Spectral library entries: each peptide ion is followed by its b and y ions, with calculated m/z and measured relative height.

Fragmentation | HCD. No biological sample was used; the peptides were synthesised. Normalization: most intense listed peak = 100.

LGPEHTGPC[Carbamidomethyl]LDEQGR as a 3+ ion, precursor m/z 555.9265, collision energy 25
171.11 25 b2
175.12 7 y1
232.14 7 y2
359.18 6 y6²⁺
360.20 9 y3
475.21 23 b9²⁺
487.72 21 y8²⁺
489.24 21 y4
516.23 9 y9²⁺
531.76 9 b10²⁺
534.27 16 b5
566.76 7 y10²⁺
589.27 15 b11²⁺
604.27 56 y5
635.29 14 y11²⁺
692.34 14 b7
717.35 27 y6
748.33 66 y13²⁺
776.84 100 y14²⁺
949.42 6 b9
1031.46 5 y9

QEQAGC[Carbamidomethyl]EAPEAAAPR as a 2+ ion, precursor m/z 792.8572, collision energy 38
175.12 21 y1
258.11 33 b2
272.17 32 y2
343.21 19 y3
386.17 16 b3
414.25 12 y4
485.28 37 y5
614.33 5 y6
711.38 100 y7
782.42 53 y8
911.46 31 y9
1071.49 19 y10
1128.51 57 y11
1199.55 36 y12
1327.61 12 y13

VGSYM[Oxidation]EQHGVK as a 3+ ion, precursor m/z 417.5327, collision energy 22
147.11 2 y1
157.10 7 b2
220.63 1 y4²⁺
244.13 1 b3
246.18 1 y2
284.66 1 y5²⁺
303.20 2 y3
349.19 1 y6²⁺
407.19 1 b4
422.70 4 y7²⁺
440.26 2 y4
474.70 1 b8²⁺
503.21 1 b9²⁺
504.23 8 y8²⁺
547.75 28 y9²⁺
552.74 1 b10²⁺
554.23 1 b5
576.26 100 y10²⁺
683.27 1 b6
697.36 2 y6
844.40 2 y7
948.39 1 b8
1005.41 1 b9

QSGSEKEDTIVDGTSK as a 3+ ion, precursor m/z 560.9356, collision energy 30
147.11 9 y1
216.10 6 b2
234.14 14 y2
303.66 8 y6²⁺
335.19 3 y3
360.20 2 y7²⁺
392.21 31 y4
507.24 59 y5
596.81 5 y11²⁺
606.31 100 y6
645.30 2 b12²⁺
704.84 4 y13²⁺
719.39 20 y7
724.33 5 b14²⁺
733.35 22 y14²⁺
776.87 18 y15²⁺
820.44 13 y8
935.47 10 y9
962.41 5 b9
1064.51 7 y10
1075.49 2 b10

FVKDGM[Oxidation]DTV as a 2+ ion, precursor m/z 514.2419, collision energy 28
118.09 23 y1
247.14 49 b2
334.16 2 y3
347.67 3 b6²⁺
375.24 2 b3
405.18 19 b7²⁺
440.71 1 y8²⁺
455.70 48 b8²⁺
481.20 1 y4
490.27 6 b4
538.22 1 y5
547.29 3 b5
653.24 2 y6
694.32 16 b6
781.34 100 y7
809.35 34 b7
880.41 17 y8
910.40 17 b8

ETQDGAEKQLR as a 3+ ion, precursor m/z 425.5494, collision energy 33
175.12 54 y1
272.68 13 y4²⁺
288.20 38 y2
337.20 10 y5²⁺
372.72 20 y6²⁺
401.23 100 y7²⁺
416.26 83 y3
458.75 87 y8²⁺
522.78 12 y9²⁺
544.36 89 y4
573.30 11 y10²⁺
673.40 60 y5
744.44 11 y6
801.46 28 y7
916.48 25 y8

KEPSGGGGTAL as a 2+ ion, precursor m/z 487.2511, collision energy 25
132.10 55 y1
203.14 37 y2
258.14 7 b2
304.19 2 y3
355.20 1 b3
361.21 1 y4
386.19 13 b9²⁺
418.23 1 y5
421.70 23 b10²⁺
442.23 4 b4
499.25 2 b5
532.27 3 y7
556.27 2 b6
613.29 3 b7
619.30 2 y8
670.32 8 b8
716.36 29 y9
771.36 61 b9
842.40 100 b10
845.40 1 y10

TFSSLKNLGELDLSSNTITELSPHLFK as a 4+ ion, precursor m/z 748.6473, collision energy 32
147.11 21 y1
249.12 75 b2
294.18 29 y2
336.16 10 b3
407.27 13 y3
485.77 8 y8²⁺
536.30 11 y9²⁺
539.28 12 b10²⁺
544.32 11 y4
641.38 63 y5
653.34 18 b12²⁺
664.37 5 b6
700.38 13 y12²⁺
728.41 48 y6
743.90 7 y13²⁺
778.41 24 b7
787.41 16 y14²⁺
841.49 28 y7
843.96 10 y15²⁺
853.93 11 b16²⁺
891.49 14 b8
901.47 13 y16²⁺
904.46 7 b17²⁺
948.51 6 b9
970.54 40 y8
1071.58 100 y9
1077.56 29 b10
1184.67 25 y10
1285.72 12 y11
1305.67 12 b12
1486.79 7 y13

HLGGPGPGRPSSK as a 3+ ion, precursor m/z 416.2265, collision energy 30
147.11 35 y1
251.15 73 b2
364.71 49 y7²⁺
365.19 82 b4
418.23 23 y4
441.74 93 y9²⁺
470.25 31 y10²⁺
498.76 100 y11²⁺
519.27 36 b6
550.78 14 b12²⁺
555.31 61 y12²⁺
631.35 18 y6
728.40 50 y7
785.43 50 y8

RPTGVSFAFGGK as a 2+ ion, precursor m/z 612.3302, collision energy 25
147.11 37 y1
204.13 47 y2
261.16 100 y3
408.22 64 y4
408.72 15 b8²⁺
479.26 20 y5
482.26 8 b9²⁺
510.77 9 b10²⁺
511.30 13 b5
534.28 6 y11²⁺
598.33 15 b6
626.33 10 y6
713.36 11 y7
745.40 25 b7
816.44 78 b8
963.50 91 b9
970.50 4 y10
1020.53 60 b10
1067.55 44 y11
1077.55 60 b11

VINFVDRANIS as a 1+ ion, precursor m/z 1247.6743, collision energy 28
560.32 100 y5
573.34 6 b5
844.47 10 b7
915.50 5 b8
1029.55 12 b9
1035.52 4 y9
1142.63 44 b10

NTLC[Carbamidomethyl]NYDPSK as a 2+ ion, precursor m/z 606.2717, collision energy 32
147.11 9 y1
216.10 38 b2
234.14 11 y2
329.18 9 b3
331.20 100 y3
442.18 5 y7²⁺
446.22 15 y4
489.21 1 b4
498.73 3 y8²⁺
549.25 1 y9²⁺
603.26 1 b5
609.29 11 y5
723.33 24 y6
766.32 1 b6
881.35 1 b7
883.36 56 y7
996.45 33 y8
1097.49 1 y9